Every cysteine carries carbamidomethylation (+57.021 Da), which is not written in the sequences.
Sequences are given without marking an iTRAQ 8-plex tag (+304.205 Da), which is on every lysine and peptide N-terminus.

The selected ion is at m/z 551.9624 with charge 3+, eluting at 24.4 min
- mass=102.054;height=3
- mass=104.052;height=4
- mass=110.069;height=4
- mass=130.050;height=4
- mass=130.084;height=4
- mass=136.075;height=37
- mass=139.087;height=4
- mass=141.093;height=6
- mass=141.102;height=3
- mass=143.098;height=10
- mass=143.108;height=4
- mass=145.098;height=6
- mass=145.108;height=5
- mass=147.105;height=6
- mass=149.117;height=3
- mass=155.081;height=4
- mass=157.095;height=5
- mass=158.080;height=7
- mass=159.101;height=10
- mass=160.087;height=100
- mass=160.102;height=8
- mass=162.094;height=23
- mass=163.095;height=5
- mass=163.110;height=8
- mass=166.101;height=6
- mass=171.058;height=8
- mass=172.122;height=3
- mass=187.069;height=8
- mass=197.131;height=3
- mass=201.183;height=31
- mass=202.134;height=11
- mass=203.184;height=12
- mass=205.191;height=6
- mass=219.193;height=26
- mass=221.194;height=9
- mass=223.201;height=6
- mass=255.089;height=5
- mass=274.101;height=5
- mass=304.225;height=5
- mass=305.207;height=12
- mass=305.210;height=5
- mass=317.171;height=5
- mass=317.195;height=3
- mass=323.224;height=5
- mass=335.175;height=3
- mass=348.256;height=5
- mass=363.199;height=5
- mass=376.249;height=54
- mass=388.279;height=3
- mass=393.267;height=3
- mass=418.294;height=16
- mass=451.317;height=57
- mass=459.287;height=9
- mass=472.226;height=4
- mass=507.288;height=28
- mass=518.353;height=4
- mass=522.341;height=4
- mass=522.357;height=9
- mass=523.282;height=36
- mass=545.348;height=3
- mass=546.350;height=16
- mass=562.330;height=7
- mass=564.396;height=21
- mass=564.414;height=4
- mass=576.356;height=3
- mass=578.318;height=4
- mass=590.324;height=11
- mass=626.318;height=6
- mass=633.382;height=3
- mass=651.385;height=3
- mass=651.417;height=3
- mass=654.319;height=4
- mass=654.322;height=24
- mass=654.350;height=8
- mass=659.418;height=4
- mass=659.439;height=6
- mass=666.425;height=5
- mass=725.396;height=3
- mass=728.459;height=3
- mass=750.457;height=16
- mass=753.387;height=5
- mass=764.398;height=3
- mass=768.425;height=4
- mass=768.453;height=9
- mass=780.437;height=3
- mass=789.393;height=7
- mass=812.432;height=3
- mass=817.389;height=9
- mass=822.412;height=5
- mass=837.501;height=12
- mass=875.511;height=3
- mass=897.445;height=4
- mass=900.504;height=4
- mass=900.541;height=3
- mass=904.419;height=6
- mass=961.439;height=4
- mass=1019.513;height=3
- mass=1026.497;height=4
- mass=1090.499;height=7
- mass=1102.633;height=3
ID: AMM[Oxidation]YSGELK
Probability: 0.50
Competing matches: AM[Oxidation]MYSGELK (0.45)
Source protein: Inosine-5'-monophosphate dehydrogenase 2 (Impdh2, P24547)
Location: 481-489
Peak labels, taking the likeliest candidate: 102.054 is Imm-E; 104.052 is Imm-M; 136.075 is Imm-Y; 274.101 is int SGE; 305.210 is tag ion; 348.256 is a1; 376.249 is b1; 451.317 is y1; 507.288 is b2; 564.396 is y2; 590.324 is b3-CH4SO; 654.322 is b3; 750.457 is y4; 753.387 is b4-CH4SO; 789.393 is a4; 817.389 is b4; 837.501 is y5; 897.445 is b6-CH4SO; 904.419 is b5; 961.439 is b6

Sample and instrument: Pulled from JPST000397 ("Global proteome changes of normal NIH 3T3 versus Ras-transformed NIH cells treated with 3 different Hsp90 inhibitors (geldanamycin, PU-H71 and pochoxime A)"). The sample analysed here came from Mus musculus. Peptides were produced with trypsin as the protease. Instrument | TripleTOF 5600.